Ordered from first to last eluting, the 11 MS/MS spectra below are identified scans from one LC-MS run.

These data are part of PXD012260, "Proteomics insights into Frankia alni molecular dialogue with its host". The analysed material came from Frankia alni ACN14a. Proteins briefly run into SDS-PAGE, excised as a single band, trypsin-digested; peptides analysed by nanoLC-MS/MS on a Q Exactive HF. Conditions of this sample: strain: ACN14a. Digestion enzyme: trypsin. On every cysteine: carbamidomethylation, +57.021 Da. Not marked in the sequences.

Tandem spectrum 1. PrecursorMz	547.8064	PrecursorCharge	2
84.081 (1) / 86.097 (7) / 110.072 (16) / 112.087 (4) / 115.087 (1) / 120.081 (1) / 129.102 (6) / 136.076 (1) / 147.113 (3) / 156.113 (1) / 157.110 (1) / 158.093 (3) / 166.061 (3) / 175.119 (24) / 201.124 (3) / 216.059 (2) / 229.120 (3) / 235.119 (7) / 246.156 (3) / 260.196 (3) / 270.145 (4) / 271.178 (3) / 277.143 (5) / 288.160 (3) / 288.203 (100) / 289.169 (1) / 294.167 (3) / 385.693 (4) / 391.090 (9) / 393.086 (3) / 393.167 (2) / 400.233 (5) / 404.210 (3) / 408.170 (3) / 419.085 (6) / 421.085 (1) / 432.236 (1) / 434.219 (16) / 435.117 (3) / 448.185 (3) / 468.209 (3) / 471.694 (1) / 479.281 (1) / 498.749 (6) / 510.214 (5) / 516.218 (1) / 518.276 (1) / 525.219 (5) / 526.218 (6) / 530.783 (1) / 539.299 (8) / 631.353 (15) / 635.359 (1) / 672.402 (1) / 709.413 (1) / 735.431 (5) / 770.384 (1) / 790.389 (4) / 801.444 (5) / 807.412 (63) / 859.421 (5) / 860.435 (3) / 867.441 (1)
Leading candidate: HREVIGDLR
Match confidence: 0.99
Mods: none
Matched intensity: 62%
Order taken from the database: V4-I5, G6-D7
Fragment annotation:
- immonium L/I, 86.097
- immonium H, 110.072
- immonium R-NH3, 112.087
- y1-H2O, 157.110
- y1-NH3, 158.093
- y1, 175.119
- int. EV-CO, 201.124
- int. EV, 229.120
- y2-NH3, 271.178
- b2-NH3, 277.143
- y2, 288.203
- b2, 294.167
- b7++, 404.210
- y8++, 479.281
- p-NH3++, 539.299
- b5, 635.359
- y6, 672.402
- b7-NH3, 790.389
- y7, 801.444
- b7, 807.412

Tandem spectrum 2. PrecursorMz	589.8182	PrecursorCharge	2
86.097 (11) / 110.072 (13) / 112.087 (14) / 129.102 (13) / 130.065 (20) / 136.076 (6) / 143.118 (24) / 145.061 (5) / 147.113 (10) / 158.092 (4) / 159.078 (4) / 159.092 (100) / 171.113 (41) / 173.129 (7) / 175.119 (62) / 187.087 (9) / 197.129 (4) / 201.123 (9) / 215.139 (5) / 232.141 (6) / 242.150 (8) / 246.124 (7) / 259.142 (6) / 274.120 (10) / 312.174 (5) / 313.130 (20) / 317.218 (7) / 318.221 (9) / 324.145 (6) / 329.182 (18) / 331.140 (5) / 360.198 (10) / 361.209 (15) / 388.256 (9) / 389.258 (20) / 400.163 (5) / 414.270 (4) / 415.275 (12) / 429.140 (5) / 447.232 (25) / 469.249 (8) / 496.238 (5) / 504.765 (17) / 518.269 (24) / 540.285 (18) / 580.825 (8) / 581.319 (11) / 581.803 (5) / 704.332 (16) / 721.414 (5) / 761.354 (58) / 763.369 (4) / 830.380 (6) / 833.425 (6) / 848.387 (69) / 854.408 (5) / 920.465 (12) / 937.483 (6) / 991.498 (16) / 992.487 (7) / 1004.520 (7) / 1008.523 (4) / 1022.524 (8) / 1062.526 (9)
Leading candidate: VAASELNYRR
Match confidence: 0.99
Mods: none
Matched intensity: 34%
Order taken from the database: L6-R9
Fragment annotation:
- immonium L/I, 86.097
- immonium R-NH3, 112.087
- immonium Y, 136.076
- a2, 143.118
- y1-NH3, 158.092
- b2, 171.113
- y1, 175.119
- b3, 242.150
- b4, 329.182
- y5++, 361.209
- y7++, 469.249
- y8++, 504.765
- y9++, 540.285
- y5, 721.414
- y6-NH3, 833.425
- y7-NH3, 920.465
- y7, 937.483
- y8-NH3, 991.498
- b9, 1004.520
- y8, 1008.523
- y9-NH3, 1062.526

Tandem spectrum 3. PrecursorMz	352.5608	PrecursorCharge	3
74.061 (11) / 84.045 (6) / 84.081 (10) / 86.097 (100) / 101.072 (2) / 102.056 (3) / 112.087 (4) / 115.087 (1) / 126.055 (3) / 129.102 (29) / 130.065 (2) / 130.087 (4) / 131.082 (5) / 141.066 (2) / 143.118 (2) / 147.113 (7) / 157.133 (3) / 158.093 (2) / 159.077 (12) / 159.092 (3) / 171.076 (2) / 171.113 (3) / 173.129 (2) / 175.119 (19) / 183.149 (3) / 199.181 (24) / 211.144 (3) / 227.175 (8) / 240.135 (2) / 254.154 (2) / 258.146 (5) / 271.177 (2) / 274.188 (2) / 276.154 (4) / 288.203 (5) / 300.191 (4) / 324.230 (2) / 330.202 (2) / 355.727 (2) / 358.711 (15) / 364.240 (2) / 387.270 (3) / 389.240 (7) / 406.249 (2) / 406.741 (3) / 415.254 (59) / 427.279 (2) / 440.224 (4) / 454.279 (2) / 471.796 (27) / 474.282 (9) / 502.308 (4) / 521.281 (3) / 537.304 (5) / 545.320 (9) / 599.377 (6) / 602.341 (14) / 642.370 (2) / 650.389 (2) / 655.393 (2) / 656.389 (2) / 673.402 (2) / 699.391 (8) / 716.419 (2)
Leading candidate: ILLGSQLRR
Match confidence: 0.98
Mods: none
Matched intensity: 60%
Order taken from the database: S5-R8
Fragment annotation:
- immonium Q-NH3, 84.045
- immonium L/I, 86.097
- immonium Q, 101.072
- immonium R-NH3, 112.087
- int. LG-CO, 143.118
- y1-NH3, 158.093
- int. LG, 171.113
- y1, 175.119
- a2, 199.181
- b2, 227.175
- int. LGS-H2O, 240.135
- int. LGS, 258.146
- y5++, 330.202
- y6++, 358.711
- y7-H2O++, 406.249
- y7-NH3++, 406.741
- y7++, 415.254
- y3-NH3, 427.279
- y8++, 471.796
- y5-NH3, 642.370
- y6-NH3, 699.391
- y6, 716.419

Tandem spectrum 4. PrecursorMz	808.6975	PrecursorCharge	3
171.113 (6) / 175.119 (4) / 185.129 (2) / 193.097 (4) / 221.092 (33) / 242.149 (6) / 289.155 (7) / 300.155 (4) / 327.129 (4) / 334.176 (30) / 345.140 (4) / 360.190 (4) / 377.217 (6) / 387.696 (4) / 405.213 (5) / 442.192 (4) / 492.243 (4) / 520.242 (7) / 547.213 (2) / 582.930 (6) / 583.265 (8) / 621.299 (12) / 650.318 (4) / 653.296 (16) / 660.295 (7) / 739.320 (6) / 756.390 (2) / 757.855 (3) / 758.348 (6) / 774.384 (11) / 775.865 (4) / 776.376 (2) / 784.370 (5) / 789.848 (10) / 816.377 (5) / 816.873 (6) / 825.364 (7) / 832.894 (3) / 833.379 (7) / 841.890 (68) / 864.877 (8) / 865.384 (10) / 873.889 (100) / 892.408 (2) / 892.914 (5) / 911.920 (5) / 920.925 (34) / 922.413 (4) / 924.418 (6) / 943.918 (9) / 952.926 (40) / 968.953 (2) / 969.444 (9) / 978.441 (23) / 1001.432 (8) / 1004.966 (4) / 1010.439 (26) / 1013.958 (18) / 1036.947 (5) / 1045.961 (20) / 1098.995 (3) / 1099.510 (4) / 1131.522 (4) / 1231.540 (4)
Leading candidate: YGLADGTPATGDM[+15.9949]TAPDRGVGRDD
Match confidence: 0.99
Mods: oxidation on M13
Matched intensity: 75%
Order taken from the database: Y1-G2, G11-D12, M13-D17, R18-D24
Fragment annotation:
- int. GL, 171.113
- int. LA, 185.129
- a2, 193.097
- b2, 221.092
- int. GLA, 242.149
- int. LAD, 300.155
- b3, 334.176
- int. ADGT, 345.140
- a4, 377.217
- y7++, 387.696
- b4, 405.213
- int. PATGD, 442.192
- a5, 492.243
- b5, 520.242
- y12-CH4SO++, 621.299
- y12++, 653.296
- b7-H2O, 660.295
- y14++, 739.320
- y7, 774.384
- y15++, 789.848
- y16++, 825.364
- y17-CH4SO++, 841.890
- y17-H2O++, 864.877
- y17-NH3++, 865.384
- y17++, 873.889
- y18-CH4SO++, 892.408
- y18-CH4SO++ isotope, 892.914
- y19-CH4SO++, 920.925
- y18++, 924.418
- y19-H2O++, 943.918
- y19++, 952.926
- y9-NH3, 969.444
- y21-CH4SO++, 1013.958
- y21-H2O++, 1036.947
- y21++, 1045.961

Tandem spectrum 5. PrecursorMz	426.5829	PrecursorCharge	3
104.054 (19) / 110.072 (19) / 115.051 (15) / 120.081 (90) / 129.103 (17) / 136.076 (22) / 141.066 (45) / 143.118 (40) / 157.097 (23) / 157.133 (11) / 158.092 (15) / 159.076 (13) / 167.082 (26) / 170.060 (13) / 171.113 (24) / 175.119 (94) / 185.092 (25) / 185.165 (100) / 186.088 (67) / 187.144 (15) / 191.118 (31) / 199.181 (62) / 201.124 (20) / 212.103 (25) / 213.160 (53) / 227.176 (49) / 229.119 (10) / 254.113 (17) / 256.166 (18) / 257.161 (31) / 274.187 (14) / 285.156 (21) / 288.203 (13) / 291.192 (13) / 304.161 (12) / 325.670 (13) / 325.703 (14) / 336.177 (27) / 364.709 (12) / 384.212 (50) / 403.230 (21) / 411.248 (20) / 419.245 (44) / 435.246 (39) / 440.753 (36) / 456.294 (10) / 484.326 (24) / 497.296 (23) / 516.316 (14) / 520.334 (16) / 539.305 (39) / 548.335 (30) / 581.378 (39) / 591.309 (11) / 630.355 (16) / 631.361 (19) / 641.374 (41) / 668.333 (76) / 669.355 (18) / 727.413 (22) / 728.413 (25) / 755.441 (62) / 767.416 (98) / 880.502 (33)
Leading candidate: GGAVLLVEQHVR
Match confidence: 0.99
Mods: none
Matched intensity: 30%
Order taken from the database: V7-E8
Fragment annotation:
- immonium H, 110.072
- b2, 115.051
- a3, 158.092
- y1, 175.119
- b3, 186.088
- y2-NH3, 257.161
- y2, 274.187
- b4, 285.156
- y5-H2O++, 325.670
- y6++, 384.212
- y3, 411.248
- y7++, 440.753
- y8++, 497.296
- y4, 539.305
- y6, 767.416
- y7, 880.502

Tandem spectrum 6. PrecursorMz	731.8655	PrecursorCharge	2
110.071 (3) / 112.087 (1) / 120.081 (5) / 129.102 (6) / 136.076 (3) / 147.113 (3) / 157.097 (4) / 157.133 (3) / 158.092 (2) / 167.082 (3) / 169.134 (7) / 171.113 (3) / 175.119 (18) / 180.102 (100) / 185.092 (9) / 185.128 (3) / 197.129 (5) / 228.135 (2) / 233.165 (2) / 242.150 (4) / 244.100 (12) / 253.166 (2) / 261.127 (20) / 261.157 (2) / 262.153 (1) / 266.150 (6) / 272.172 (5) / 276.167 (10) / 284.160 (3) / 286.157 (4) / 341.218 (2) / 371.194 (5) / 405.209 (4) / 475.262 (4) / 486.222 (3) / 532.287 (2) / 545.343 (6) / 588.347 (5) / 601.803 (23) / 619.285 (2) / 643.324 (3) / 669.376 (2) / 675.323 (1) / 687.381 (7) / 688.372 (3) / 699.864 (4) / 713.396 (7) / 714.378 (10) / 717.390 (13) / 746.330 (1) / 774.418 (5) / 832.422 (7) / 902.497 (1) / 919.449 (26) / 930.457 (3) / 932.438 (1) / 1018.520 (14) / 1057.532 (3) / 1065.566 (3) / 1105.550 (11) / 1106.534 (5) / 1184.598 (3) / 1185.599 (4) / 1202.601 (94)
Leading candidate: LM[+15.9949]PSVSDELNVSR
Match confidence: 0.99
Mods: oxidation on M2
Matched intensity: 55%
Order taken from the database: N10-V11
Fragment annotation:
- immonium R-NH3, 112.087
- int. PS-CO, 157.097
- y1-NH3, 158.092
- int. PS-H2O, 167.082
- y1, 175.119
- int. PS, 185.092
- b2-CH4SO, 197.129
- int. LN, 228.135
- b2, 261.127
- y2, 262.153
- int. PSV-H2O, 266.150
- int. PSV, 284.160
- int. PSVS, 371.194
- y4, 475.262
- int. PSVSD, 486.222
- y5, 588.347
- y11++, 601.803
- y12-CH4SO++, 643.324
- y12++, 675.323
- p-CH4SO++, 699.864
- y6, 717.390
- y7, 832.422
- y8, 919.449
- y9, 1018.520
- y10, 1105.550
- y11-H2O, 1184.598
- y11-H2O isotope, 1185.599
- y11, 1202.601

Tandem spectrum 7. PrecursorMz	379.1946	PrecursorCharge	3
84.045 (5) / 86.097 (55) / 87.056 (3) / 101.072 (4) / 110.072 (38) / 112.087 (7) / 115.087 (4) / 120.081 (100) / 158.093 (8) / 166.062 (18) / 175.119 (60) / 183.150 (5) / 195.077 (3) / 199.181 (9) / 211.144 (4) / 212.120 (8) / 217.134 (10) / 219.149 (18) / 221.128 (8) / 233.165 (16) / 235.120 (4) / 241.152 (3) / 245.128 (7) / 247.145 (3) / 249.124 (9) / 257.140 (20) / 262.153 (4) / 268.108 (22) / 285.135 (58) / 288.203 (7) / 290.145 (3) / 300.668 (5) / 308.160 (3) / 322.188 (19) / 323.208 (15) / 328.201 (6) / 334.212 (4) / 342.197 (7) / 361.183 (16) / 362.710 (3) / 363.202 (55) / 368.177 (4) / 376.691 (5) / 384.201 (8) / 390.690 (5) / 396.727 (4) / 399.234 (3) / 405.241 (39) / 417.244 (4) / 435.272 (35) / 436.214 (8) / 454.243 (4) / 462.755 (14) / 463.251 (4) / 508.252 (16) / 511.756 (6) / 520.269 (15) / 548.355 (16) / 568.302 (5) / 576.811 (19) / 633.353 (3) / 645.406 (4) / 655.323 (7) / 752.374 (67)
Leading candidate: VFHPFFADR
Match confidence: 0.99
Mods: none
Matched intensity: 39%
Order taken from the database: V1-F2
Fragment annotation:
- immonium H, 110.072
- immonium R-NH3, 112.087
- immonium F, 120.081
- y1-NH3, 158.093
- y1, 175.119
- a2, 219.149
- b2, 247.145
- y2, 290.145
- y3, 361.183
- y6-NH3++, 368.177
- y6++, 376.691
- b3, 384.201
- y7-H2O++, 436.214
- b4-H2O, 463.251
- y4, 508.252
- y5, 655.323
- y6, 752.374

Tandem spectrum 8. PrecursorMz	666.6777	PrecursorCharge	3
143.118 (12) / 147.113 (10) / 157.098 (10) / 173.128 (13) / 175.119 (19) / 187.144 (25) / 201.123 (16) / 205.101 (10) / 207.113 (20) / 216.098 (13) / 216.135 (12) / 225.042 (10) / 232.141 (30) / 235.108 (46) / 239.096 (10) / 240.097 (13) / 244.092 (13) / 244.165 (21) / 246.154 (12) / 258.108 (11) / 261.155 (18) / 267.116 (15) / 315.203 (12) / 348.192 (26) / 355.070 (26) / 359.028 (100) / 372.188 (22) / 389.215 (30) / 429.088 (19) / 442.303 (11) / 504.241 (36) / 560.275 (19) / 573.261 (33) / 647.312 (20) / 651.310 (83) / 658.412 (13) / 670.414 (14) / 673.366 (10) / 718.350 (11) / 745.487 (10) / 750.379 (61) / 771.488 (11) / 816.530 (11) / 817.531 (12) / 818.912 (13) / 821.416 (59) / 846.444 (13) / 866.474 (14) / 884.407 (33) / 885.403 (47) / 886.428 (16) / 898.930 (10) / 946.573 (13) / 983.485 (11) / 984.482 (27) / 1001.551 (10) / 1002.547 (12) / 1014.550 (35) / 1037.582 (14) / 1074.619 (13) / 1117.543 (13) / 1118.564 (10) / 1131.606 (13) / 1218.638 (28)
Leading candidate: SKIIEVTNEYAVFDQGGK
Match confidence: 0.99
Mods: none
Matched intensity: 31%
Order taken from the database: S1-K2, E5-V6, T7-E9
Fragment annotation:
- y1, 147.113
- b2, 216.135
- y3, 261.155
- y4-NH3, 372.188
- y4, 389.215
- b4, 442.303
- y5, 504.241
- y6, 651.310
- b6, 670.414
- y7, 750.379
- y8, 821.416
- y9, 984.482
- b9, 1014.550

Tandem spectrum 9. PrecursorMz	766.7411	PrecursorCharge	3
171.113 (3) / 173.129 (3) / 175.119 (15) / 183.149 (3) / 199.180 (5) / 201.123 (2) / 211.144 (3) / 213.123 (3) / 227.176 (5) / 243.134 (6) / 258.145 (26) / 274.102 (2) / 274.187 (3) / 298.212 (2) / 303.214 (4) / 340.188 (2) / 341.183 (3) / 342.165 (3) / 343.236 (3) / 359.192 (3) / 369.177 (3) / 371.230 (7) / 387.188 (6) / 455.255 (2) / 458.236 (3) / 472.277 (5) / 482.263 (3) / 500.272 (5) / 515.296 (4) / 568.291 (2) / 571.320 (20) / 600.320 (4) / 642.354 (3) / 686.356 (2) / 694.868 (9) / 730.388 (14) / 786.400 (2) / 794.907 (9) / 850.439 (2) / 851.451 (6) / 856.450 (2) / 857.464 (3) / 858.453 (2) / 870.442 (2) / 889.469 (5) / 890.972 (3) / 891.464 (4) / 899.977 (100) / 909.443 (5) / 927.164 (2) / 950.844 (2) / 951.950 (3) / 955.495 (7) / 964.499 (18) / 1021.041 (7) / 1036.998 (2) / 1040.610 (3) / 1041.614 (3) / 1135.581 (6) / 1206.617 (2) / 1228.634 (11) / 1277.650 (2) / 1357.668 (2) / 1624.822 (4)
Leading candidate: SGLLEPLEAPRPPAPSDLPADR
Match confidence: 0.99
Mods: none
Matched intensity: 73%
Order taken from the database: S1-L3, P10-R11, P12-D17, P19-D21
Fragment annotation:
- int. GL, 171.113
- y1, 175.119
- int. PL-CO, 183.149
- int. LL-CO, 199.180
- int. PL, 211.144
- int. LL, 227.176
- int. LE, 243.134
- b3, 258.145
- int. LEP, 340.188
- a4, 343.236
- b4, 371.230
- y4, 458.236
- a5, 472.277
- b5-H2O, 482.263
- b5, 500.272
- y11++, 568.291
- y5, 571.320
- y13++, 694.868
- y14++, 730.388
- y15-NH3++, 786.400
- y15++, 794.907
- y16++, 851.451
- y17-H2O++, 890.972
- y17-NH3++, 891.464
- y17++, 899.977
- y18-H2O++, 955.495
- y18++, 964.499
- y19++, 1021.041
- y11, 1135.581

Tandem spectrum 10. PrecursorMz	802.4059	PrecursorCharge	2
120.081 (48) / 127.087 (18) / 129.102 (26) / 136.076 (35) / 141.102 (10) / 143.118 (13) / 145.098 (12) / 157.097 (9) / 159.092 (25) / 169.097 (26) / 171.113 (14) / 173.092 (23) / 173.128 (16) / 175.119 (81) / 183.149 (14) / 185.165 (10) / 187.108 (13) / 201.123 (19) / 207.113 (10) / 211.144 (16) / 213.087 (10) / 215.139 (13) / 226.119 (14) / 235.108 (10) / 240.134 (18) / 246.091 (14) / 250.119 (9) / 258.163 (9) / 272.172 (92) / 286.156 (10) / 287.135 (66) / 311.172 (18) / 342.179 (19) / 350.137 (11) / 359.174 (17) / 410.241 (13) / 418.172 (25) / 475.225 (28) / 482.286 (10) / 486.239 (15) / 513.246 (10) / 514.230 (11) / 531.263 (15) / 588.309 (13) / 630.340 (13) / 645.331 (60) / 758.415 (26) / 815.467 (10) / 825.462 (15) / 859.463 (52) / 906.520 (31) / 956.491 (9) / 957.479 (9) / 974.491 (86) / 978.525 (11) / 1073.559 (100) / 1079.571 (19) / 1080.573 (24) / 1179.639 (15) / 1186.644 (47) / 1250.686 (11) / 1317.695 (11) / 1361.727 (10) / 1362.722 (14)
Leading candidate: TANMLVDTLGLGAGDR
Match confidence: 0.99
Mods: none
Matched intensity: 50%
Order taken from the database: T1-A2, G12-D15
Fragment annotation:
- int. LG-CO, 143.118
- a2, 145.098
- int. LG, 171.113
- b2, 173.092
- y1, 175.119
- int. TL, 215.139
- int. NM, 246.091
- b3, 287.135
- int. NML, 359.174
- b4, 418.172
- y5, 475.225
- b5-H2O, 513.246
- b5-NH3, 514.230
- b5, 531.263
- y6, 588.309
- y7, 645.331
- y8, 758.415
- y9, 859.463
- y10, 974.491
- y11, 1073.559
- y12, 1186.644
- y13, 1317.695

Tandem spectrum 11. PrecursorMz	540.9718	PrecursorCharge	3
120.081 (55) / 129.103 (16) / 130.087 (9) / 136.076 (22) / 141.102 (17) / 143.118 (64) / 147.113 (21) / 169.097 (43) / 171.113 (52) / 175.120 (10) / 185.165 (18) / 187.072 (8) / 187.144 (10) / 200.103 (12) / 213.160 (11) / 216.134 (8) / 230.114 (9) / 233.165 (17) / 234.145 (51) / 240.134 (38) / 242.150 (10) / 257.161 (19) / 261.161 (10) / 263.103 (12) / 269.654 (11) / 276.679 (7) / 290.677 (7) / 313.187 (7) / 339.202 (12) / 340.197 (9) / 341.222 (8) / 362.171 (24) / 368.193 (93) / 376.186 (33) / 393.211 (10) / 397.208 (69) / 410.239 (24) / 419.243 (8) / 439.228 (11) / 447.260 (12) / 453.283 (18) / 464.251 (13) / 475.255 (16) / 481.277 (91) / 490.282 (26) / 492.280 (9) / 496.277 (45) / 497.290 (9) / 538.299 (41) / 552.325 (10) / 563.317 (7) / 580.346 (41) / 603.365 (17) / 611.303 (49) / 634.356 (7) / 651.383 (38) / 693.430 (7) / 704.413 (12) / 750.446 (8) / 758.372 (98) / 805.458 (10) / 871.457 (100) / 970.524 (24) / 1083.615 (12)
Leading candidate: VAPAAQLVLFDVYSK
Match confidence: 0.99
Mods: none
Matched intensity: 83%
Order taken from the database: V1-A2, P3-A4
Fragment annotation:
- immonium F, 120.081
- y1-H2O, 129.103
- y1-NH3, 130.087
- immonium Y, 136.076
- int. AP-CO, 141.102
- a2, 143.118
- y1, 147.113
- int. AP, 169.097
- b2, 171.113
- int. LV-CO, 185.165
- int. AQ, 200.103
- int. LV, 213.160
- y2-H2O, 216.134
- int. LF-CO, 233.165
- y2, 234.145
- int. APA, 240.134
- int. QL, 242.150
- int. LF, 261.161
- int. FD, 263.103
- int. AQL, 313.187
- b4, 339.202
- int. FDV, 362.171
- int. PAAQ, 368.193
- int. LFD, 376.186
- y3, 397.208
- b5, 410.239
- int. VLFD, 475.255
- int. PAAQL, 481.277
- y4, 496.277
- b6, 538.299
- int. PAAQLV, 580.346
- y5, 611.303
- b7-NH3, 634.356
- b7, 651.383
- b8, 750.446
- y6, 758.372
- y7, 871.457
- y8, 970.524
- y9, 1083.615